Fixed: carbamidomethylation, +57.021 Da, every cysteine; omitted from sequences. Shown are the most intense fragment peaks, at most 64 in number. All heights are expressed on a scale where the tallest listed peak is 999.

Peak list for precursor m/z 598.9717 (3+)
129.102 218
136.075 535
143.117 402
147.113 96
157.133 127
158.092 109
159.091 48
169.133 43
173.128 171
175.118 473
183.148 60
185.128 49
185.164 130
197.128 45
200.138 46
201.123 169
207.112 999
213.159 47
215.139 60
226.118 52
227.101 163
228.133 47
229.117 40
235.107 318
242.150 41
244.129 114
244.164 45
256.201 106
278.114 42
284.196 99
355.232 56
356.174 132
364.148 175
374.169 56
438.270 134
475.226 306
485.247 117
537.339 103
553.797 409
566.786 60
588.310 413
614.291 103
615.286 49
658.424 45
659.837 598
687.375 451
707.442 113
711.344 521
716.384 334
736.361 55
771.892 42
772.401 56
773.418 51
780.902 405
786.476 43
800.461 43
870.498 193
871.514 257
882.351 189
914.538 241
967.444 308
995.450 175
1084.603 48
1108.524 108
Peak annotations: 175.118 [y1], 475.226 [y4], 588.310 [y5], 687.375 [y6], 800.461 [y7], 1084.603 [y10], 659.837 [y12++], 716.384 [y13++], 780.902 [y14++], 235.107 [b2], 364.148 [b3], 882.351 [b8], 995.450 [b9], 1108.524 [b10], 158.092 [y1-NH3], 771.892 [y14-H2O++], 207.112 [a2], 967.444 [a9], 185.164 [int(IV-CO)], 200.138 [int(NI-CO)], 213.159 [int(IV)], 228.133 [int(NI)]
Likeliest peptide: SFELPDGNIIVIGNER with a sodium ion in place of a proton (+21.982 Da); the site is not settled
How sure: fairly high
Neutral mass: 1793.893 Da

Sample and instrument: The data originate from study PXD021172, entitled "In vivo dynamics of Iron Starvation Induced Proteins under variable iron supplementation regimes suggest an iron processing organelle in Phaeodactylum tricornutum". This one is from Phaeodactylum tricornutum. Sample details: material: cells. Protease: trypsin. Acquired on Q Exactive Plus.